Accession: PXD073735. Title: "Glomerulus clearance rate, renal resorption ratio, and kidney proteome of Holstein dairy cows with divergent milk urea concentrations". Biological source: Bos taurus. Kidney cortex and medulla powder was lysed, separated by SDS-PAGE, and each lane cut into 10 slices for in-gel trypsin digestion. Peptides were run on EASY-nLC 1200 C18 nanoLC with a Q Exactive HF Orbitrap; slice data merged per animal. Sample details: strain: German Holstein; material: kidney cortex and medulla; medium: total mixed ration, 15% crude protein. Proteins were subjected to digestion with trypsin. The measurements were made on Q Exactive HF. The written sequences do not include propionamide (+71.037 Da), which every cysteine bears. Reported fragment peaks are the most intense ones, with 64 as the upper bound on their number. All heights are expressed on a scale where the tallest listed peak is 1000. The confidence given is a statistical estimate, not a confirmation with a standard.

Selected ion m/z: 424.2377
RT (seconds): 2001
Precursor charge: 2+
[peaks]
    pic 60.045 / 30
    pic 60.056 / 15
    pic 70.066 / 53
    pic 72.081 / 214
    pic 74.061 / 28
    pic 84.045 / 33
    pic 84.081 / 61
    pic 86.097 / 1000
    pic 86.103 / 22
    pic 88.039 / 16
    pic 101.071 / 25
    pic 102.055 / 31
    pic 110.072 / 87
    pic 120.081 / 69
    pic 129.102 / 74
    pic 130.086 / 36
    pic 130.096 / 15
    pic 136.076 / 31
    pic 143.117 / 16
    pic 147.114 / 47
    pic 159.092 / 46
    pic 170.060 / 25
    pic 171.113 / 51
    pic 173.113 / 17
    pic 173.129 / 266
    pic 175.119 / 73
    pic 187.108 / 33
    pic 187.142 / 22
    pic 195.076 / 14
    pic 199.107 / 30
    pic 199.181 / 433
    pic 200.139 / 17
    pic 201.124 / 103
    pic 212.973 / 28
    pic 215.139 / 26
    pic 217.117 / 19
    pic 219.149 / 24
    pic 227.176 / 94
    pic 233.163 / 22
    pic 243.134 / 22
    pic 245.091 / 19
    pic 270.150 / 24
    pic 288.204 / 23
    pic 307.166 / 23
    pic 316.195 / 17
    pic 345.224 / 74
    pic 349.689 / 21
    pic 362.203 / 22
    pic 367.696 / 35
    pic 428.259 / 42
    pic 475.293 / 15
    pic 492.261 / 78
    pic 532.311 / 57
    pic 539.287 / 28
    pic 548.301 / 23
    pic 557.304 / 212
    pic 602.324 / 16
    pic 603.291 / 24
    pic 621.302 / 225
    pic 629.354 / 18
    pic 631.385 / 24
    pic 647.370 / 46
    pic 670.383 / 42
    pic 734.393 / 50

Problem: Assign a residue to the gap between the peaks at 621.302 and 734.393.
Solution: A gap of 113.091 fits leucine or isoleucine (L/I), residue mass 113.084.

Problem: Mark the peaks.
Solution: 84.045 = immonium E-H2O, 86.097 = immonium L/I, 102.055 = immonium E, 143.117 = internal-GL-CO, 171.113 = internal-GL, 175.119 = y1, 199.181 = a2, 215.139 = internal-LE-CO, 227.176 = b2, 243.134 = internal-LE, 288.204 = y2, 345.224 = y3, 367.696 = y6++, 428.259 = y4-CH4SO, 492.261 = y4, 557.304 = y5-CH4SO, 603.291 = y5-H2O, 621.302 = y5, 734.393 = y6

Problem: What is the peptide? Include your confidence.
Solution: LLEM[Oxidation]GLR
Est. probability: 99%

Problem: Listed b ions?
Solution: b2.